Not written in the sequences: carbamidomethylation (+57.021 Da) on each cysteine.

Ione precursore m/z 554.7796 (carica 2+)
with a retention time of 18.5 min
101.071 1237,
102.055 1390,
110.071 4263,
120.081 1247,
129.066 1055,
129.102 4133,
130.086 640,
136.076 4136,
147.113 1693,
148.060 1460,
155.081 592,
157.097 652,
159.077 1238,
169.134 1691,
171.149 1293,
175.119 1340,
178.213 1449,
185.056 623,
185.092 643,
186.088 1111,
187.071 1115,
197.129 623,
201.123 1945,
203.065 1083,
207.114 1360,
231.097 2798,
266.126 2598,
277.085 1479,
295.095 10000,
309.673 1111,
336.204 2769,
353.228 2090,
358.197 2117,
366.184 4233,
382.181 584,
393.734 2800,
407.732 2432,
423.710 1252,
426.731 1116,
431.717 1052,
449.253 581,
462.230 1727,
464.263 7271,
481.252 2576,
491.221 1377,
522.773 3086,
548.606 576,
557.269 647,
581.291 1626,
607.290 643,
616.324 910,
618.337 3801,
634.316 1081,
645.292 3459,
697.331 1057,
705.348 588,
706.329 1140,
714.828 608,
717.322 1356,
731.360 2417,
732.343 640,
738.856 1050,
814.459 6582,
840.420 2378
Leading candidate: VVHQPGPVM(ox)E
How sure: confident, 99%
Modifications: oxidation on M9 | Precursor error: +5.7 ppm | Bonds covered: 6 of 9 | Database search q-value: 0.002 | Measured neutral mass: 1107.545 Da | Order not fixed by the main ion series: V1-H3, P5-G6
Matched peaks:
295.095 y2
464.263 b4
814.459 b8
110.071 Imm-H
618.337 b6
645.292 y6
522.773 p-CH4SO++
231.097 y2-CH4SO
336.204 b3
266.126 int(HQ)
481.252 b9++
407.732 b8++
358.197 b7++
169.134 int(PV-CO)
581.291 y6-CH4SO
277.085 y2-H2O
148.060 y1
102.055 Imm-E
491.221 y4
171.149 a2
101.071 Imm-Q
309.673 b6++
197.129 int(PV)
155.081 int(PG)

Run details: Sample conditions: run type: standard; material: synthetic tryptic peptide pool. Fragmentation: HCD; instrument: Orbitrap Fusion ETD. Source: synthetic peptides.